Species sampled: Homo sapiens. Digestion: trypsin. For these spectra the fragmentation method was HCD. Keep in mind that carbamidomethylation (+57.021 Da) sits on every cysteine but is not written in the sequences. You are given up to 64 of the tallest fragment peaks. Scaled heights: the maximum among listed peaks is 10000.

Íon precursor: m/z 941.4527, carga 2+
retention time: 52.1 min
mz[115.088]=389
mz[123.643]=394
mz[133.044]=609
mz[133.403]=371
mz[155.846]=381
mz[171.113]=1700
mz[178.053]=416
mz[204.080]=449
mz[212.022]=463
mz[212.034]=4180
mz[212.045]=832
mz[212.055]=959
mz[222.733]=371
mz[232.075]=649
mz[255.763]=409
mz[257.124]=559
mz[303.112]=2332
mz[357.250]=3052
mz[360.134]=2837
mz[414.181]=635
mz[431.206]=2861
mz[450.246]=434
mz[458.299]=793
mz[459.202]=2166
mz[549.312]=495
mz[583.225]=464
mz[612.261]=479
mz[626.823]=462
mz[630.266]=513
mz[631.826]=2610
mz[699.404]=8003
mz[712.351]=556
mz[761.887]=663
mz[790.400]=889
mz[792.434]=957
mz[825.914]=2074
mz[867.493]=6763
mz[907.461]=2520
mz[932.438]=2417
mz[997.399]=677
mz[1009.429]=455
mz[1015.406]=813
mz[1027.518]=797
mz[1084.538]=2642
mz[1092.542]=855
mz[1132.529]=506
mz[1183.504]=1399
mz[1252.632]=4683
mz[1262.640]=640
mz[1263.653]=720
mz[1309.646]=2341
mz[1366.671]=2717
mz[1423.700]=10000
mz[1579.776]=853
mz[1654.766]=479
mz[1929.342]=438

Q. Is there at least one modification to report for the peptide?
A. Modifications to report: none.

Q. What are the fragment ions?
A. y3 (357.250) | y4 (458.299) | y7 (699.404) | y9 (867.493) | y10 (1027.518) | y11 (1084.538) | y13 (1252.632) | y13(2+) (626.823) | y14 (1309.646) | y15 (1366.671) | y16 (1423.700) | y16(2+) (712.351) | y17(2+) (761.887) | y18 (1579.776) | y18(2+) (790.400) | y19(2+) (825.914) | b2 (232.075) | b3 (303.112) | b4 (360.134) | b5 (459.202) | b8 (630.266) | b12 (1015.406) | b14 (1183.504) | b8-18 (612.261) | b12-18 (997.399) | a1 (133.044) | a2 (204.080) | a5 (431.206) | parent-18(2+) (932.438)

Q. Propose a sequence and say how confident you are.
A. CAAGVGGGPAGCPAPGSTPLK, secure

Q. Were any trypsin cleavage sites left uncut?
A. No.

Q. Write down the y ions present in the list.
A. y3, y4, y7, y9, y10, y11, y13, y14, y15, y16, y17, y18 and y19.